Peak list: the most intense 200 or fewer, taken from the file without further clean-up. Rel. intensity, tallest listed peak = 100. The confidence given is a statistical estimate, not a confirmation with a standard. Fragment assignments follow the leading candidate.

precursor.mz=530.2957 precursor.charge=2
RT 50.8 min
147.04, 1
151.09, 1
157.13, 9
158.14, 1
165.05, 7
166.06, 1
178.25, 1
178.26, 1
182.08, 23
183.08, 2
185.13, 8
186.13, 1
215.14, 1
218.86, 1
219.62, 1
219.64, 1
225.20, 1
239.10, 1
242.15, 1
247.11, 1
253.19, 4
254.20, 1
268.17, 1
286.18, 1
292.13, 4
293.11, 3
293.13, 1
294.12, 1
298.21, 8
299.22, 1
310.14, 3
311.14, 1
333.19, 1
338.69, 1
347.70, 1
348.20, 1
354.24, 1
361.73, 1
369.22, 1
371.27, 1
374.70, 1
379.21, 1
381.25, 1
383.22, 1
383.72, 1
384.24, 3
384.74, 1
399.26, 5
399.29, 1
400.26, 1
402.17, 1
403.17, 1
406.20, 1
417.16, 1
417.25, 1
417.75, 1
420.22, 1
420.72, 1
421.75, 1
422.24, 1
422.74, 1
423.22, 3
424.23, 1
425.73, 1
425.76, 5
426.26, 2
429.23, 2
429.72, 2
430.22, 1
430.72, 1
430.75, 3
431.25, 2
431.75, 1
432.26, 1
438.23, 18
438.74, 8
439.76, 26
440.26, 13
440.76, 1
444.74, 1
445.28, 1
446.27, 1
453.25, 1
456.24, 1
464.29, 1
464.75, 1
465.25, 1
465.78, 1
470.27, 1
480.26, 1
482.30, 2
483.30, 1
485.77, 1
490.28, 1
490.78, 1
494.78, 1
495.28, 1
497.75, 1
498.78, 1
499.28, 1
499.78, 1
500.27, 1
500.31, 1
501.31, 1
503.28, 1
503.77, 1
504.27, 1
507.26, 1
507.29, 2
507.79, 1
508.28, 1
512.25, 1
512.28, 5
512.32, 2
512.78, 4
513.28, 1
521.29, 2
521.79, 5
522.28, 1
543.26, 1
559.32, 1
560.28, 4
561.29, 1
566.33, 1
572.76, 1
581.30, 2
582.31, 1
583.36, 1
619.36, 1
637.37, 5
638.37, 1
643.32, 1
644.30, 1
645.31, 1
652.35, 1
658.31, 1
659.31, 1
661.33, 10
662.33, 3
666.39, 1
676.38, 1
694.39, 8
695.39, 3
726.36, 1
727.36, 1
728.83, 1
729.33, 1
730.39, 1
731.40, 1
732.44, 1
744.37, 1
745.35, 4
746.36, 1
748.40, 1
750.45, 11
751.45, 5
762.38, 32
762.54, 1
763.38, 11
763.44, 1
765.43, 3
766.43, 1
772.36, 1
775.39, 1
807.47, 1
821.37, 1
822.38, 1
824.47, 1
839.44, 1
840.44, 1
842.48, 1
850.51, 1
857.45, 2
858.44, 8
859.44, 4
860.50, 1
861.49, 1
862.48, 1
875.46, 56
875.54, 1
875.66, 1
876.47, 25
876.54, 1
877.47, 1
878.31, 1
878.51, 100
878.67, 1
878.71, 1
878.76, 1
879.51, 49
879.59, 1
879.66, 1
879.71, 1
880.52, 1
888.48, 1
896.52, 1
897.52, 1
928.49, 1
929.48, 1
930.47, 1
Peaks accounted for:
* 157.13 = a2
* 158.14 = a2 iso1
* 182.08 = y1
* 183.08 = y1 iso1
* 185.13 = b2
* 186.13 = b2 iso1
* 215.14 = internal IT
* 242.15 = internal LQ
* 292.13 = y2-18
* 293.11 = y2-17
* 293.13 = y2-18 iso1
* 294.12 = y2-17 iso1
* 298.21 = b3
* 299.22 = b3 iso1
* 310.14 = y2
* 311.14 = y2 iso1
* 371.27 = a4
* 379.21 = internal HLQ
* 381.25 = b4-18
* 399.26 = b4
* 400.26 = b4 iso1
* 406.20 = y3-17
* 423.22 = y3
* 424.23 = y3 iso1
* 429.23 = y7-18^2+
* 429.72 = y7-17^2+
* 430.22 = y7-17^2+ iso1
* 430.72 = y7-17^2+ iso2
* 430.75 = b8-18^2+
* 431.25 = b8-17^2+
* 431.75 = b8-17^2+ iso1
* 438.23 = y7^2+
* 438.74 = y7^2+ iso1
* 439.76 = b8^2+
* 440.26 = b8^2+ iso1
* 440.76 = b8^2+ iso2
* 453.25 = internal ITTH
* 480.26 = internal THLQ
* 482.30 = b5-18
* 483.30 = b5-18 iso1
* 485.77 = y8-18^2+
* 494.78 = y8^2+
* 495.28 = y8^2+ iso1
* 500.31 = b5
* 501.31 = b5 iso1
* 521.29 = prec-18^2+
* 543.26 = y4-17
* 560.28 = y4
* 561.29 = y4 iso1
* 619.36 = b6-18
* 637.37 = b6
* 638.37 = b6 iso1
* 643.32 = y5-18
* 644.30 = y5-17
* 645.31 = y5-17 iso1
* 661.33 = y5
* 662.33 = y5 iso1
* 732.44 = b7-18
* 744.37 = y6-18
* 745.35 = y6-17
* 746.36 = y6-17 iso1
* 750.45 = b7
* 751.45 = b7 iso1
* 762.38 = y6
* 763.38 = y6 iso1
* 850.51 = a8
* 857.45 = y7-18
* 858.44 = y7-17
* 859.44 = y7-17 iso1
* 860.50 = b8-18
* 861.49 = b8-17
* 875.46 = y7
* 876.47 = y7 iso1
* 877.47 = y7 iso2
* 878.51 = b8
Sequence: AIITTHLQY (confidence 99%)
PTMs: none
Chemical formula: C49H78N12O14
Theoretical neutral mass: 1058.5760 Da
Precursor mass error: +0.8 ppm
Share of listed intensity explained: 75%
Cleavages seen: 8 of 8
Organism: Homo sapiens
Measured neutral mass: 1058.577 Da

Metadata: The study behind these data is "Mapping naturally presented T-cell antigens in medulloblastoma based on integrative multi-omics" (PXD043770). Sample source (organism): Homo sapiens. Sample conditions: material: brain tumor tissue; clinical group: medulloblastoma; extract: HLA class I immunoprecipitation (W6/32). Was there a digestion step? No, the peptides were measured without protease treatment. Instrument = Orbitrap Fusion Lumos; fragmentation = CID.